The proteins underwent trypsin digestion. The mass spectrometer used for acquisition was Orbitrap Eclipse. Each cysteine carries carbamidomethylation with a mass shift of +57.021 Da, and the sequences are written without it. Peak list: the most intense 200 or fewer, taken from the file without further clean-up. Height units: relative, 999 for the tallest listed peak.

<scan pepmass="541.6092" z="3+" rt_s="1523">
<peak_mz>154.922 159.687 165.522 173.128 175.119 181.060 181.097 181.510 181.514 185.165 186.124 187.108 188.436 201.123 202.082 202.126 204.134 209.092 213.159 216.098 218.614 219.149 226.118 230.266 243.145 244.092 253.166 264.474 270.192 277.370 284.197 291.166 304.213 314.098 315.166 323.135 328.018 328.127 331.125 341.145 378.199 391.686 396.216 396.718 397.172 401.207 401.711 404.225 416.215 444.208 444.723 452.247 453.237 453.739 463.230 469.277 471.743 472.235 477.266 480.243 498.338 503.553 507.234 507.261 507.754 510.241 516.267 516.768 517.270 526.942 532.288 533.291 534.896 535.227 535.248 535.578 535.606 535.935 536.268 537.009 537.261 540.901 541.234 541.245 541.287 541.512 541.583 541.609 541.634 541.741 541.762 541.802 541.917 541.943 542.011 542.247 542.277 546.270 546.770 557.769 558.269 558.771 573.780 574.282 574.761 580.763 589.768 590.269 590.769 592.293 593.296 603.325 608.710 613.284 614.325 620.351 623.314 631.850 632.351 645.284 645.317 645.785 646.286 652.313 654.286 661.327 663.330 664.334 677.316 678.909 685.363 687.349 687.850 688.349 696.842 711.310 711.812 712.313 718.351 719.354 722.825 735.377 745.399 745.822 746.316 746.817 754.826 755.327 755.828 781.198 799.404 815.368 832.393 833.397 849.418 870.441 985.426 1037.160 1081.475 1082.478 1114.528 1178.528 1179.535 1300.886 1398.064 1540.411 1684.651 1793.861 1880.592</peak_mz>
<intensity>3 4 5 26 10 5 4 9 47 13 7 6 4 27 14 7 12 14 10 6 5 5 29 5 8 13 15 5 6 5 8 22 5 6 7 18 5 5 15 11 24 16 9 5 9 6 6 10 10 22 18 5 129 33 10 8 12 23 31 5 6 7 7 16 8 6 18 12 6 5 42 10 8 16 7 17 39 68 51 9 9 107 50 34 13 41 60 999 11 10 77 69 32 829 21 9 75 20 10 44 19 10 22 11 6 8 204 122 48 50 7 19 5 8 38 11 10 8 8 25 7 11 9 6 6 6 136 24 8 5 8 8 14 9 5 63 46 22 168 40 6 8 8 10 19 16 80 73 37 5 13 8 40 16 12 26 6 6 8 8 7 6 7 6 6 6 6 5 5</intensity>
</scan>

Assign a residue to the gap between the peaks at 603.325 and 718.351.
The gap comes to 115.026. The residue that fits is aspartate (D), residue mass 115.027.

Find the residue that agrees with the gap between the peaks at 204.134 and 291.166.
Measured gap 87.032 versus residue mass 87.032: a match to serine (S).

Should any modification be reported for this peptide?
None to report.

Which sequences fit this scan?
LRFDADNKADVSSGK (very high, 99%)

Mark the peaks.
y2-H2O 186.124 | y2-NH3 187.108 | y2 204.134 | internal-NK 243.145 | b2-NH3 253.166 | b2 270.192 | y3 291.166 | internal-KAD 315.166 | y4 378.199 | y8^2 396.216 | y8^2 iso1 396.718 | y9-NH3^2 444.723 | y9^2 453.237 | y9^2 iso1 453.739 | b8-H2O^2 471.743 | b8-NH3^2 472.235 | y5 477.266 | b9-H2O^2 507.261 | b9-NH3^2 507.754 | b9^2 516.267 | b9^2 iso1 516.768 | b9^2 iso2 517.270 | b4 532.288 | b4 iso1 533.291 | p-H2O^3 535.606 | p-NH3^3 535.935 | p-NH3^3 iso1 536.268 | y11-H2O^2 537.261 | p^3 541.609 | y11^2 546.270 | y11^2 iso1 546.770 | b10^2 573.780 | b10^2 iso1 574.282 | y6 592.293 | y6 iso1 593.296 | b5 603.325 | b11^2 623.314 | y7-H2O 645.317 | y7 663.330 | y7 iso1 664.334 | y13^2 677.316 | b6 718.351 | b6 iso1 719.354 | b7-NH3 815.368 | b7 832.393 | b7 iso1 833.397

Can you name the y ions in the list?
y2, y3, y4, y5, y6, y7, y8, y9, y11 and y13.

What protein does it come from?
Uncharacterized protein (CHLRE_01g014450v5, A0A2K3E5U5), residues 1526 to 1540.

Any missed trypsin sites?
The chain stayed uncut after R2 and K8, which makes 2.